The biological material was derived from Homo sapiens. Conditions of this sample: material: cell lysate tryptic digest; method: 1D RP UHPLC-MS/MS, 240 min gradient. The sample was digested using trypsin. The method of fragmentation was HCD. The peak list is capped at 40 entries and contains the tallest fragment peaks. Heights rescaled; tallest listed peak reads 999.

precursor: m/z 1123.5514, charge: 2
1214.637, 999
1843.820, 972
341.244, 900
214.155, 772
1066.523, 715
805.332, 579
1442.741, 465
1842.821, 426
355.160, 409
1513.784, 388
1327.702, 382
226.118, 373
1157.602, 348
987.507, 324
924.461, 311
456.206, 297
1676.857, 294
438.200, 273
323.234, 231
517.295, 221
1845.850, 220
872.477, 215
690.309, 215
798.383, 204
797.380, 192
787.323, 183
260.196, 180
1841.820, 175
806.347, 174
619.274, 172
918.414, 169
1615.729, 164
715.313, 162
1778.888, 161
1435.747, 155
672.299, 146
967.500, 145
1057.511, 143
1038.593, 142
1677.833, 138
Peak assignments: y2 +IK at 260.196; y4 +QE at 517.295; y7 +NQI at 872.477; y8 +D at 987.507; y10 +GL at 1157.602; y11 +G at 1214.637; y12 +I at 1327.702; y13 +D at 1442.741; y14 +A at 1513.784; y15 +Y at 1676.857; y19(2+) at 1066.523; y19-H2O(2+) at 1057.511; b6-H2O at 715.313; b7-NH3 at 787.323; internal-PQE at 355.160; internal-PQET at 456.206; internal-PQETYA at 690.309
Possible sequences:
1. [+43.0058]-APQETYADIGGLDNQIQEIK | secure
Modifications: carbamylation on the N-terminus; Precursor error: +0.9 ppm; Intensity explained: 45%; Protein match: 26S proteasome regulatory subunit 4 (PSMC1, P62191); Residues: 179-198; Organism: Homo sapiens; Neutral mass: 2245.088 Da; Residues the ladder does not order: P2-T5, G11-L12, N14-I16, Q17-E18, I19-K20